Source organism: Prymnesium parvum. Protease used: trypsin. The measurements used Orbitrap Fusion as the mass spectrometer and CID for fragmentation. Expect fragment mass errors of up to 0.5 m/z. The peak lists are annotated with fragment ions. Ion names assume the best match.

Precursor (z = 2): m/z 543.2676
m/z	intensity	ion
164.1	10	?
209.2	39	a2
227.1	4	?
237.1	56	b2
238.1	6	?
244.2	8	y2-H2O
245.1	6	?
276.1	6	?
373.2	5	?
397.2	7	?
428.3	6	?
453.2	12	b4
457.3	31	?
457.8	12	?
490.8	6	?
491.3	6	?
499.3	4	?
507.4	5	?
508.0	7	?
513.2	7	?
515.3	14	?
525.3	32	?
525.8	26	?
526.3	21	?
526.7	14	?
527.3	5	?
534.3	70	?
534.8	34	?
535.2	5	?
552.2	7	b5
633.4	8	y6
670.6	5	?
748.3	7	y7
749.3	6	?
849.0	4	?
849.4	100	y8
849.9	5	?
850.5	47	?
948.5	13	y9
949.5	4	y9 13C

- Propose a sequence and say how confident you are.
  HVTDVSNASR
Est. probability: 0.99

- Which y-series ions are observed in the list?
  y6, y7, y8 and y9.

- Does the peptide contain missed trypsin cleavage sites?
  No, none.